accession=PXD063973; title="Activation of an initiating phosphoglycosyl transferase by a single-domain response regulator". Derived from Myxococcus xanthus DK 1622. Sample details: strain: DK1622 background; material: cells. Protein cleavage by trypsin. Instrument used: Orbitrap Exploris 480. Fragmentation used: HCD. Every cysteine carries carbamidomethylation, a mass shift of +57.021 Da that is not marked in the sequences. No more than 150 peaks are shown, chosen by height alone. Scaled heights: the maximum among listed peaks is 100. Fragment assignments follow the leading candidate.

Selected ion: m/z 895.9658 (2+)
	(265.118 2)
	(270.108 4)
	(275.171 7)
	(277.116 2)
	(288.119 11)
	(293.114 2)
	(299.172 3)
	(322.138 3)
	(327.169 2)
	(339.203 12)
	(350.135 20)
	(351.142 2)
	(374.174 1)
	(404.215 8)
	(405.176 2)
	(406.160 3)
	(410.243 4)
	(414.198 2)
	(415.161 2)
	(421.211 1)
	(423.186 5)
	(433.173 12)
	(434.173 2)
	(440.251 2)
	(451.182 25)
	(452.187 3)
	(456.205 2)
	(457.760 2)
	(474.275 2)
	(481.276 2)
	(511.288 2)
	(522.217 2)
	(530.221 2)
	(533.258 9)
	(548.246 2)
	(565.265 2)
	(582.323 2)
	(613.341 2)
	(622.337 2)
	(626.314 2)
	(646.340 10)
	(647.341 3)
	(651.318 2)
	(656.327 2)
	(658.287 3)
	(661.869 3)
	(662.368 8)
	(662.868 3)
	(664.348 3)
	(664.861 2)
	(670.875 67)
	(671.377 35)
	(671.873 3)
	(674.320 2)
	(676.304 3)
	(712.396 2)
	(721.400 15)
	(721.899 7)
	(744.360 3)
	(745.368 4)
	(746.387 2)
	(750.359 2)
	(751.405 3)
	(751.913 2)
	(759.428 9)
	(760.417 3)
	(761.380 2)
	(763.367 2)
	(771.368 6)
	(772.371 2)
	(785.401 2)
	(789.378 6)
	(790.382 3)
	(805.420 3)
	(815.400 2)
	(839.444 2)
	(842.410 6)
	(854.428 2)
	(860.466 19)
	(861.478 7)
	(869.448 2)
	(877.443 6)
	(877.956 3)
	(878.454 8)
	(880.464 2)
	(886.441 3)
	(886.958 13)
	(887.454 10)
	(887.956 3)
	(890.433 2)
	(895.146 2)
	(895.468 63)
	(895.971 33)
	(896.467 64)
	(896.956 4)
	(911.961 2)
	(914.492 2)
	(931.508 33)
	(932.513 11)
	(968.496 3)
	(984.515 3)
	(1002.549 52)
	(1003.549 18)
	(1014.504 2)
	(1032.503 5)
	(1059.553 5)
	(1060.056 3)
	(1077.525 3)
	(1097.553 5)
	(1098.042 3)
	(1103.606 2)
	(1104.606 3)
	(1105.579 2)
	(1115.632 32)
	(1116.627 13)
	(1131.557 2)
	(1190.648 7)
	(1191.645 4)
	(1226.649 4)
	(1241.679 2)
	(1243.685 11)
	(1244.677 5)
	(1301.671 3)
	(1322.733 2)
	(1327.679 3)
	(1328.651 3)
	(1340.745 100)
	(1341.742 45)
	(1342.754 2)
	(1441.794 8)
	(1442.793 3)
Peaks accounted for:
- y3+, 275.171
- y4+, 404.215
- y5+, 533.258
- y6+, 646.340
- y7+, 759.428
- y8+, 860.466
- y9+, 931.508
- y10+, 1002.549
- y11+, 1115.632
- y12+, 1243.685
- y13+, 1340.745
- y13++, 670.875
- y14+, 1441.794
- y14++, 721.400
- b3+, 350.135
- b4+, 451.182
- b7+, 789.378
- b10+, 1032.503
- y9-NH3+, 914.492
- y12-H2O++, 613.341
- y13-H2O+, 1322.733
- y13-H2O++, 661.869
- y13-NH3++, 662.368
- y14-H2O++, 712.396
- y16-H2O++, 805.420
- b4-H2O+, 433.173
- b5-H2O+, 530.221
- b6-H2O+, 658.287
- b7-H2O+, 771.368
- b8-H2O+, 842.410
- a3+, 322.138
- a4+, 423.186
- a7+, 761.380
- parent-H2O++, 886.958
- internal-GET-H2O, 270.108
- internal-GET, 288.119
- internal-TPQ, 327.169
- internal-PQL, 339.203
- internal-PQLA, 410.243
- internal-TPQL, 440.251
- internal-PQLAA, 481.276
- internal-PQLAAT, 582.323
- b4-H2O+ isotope, 434.173
- b4+ isotope, 452.187
- y6+ isotope, 647.341
- y13-NH3++ isotope, 662.868
- y13++ isotope, 671.377
- y13++ 2nd isotope, 671.873
- y14++ isotope, 721.899
- b7-H2O+ isotope, 772.371
- b7+ isotope, 790.382
- parent-H2O++ isotope, 887.454
- parent-H2O++ 2nd isotope, 887.956
- y9+ isotope, 932.513
- y10+ isotope, 1003.549
- y11+ isotope, 1116.627
- y13+ isotope, 1341.742
- y13+ 2nd isotope, 1342.754
- y14+ isotope, 1442.793
Candidate sequences:
* YGETPQLAATLLEEGAK (confident, 99%)
Mods: none
Molecular formula: C79H127N19O28
Calculated mass: 1789.9098 Da
Share of listed intensity explained: 67%
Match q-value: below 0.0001
Source protein: Iron ABC transporter, periplasmic iron-binding protein (MXAN_0770, Q1DE87)
Residues whose order the peaks leave open: Y1-E3, G15-K17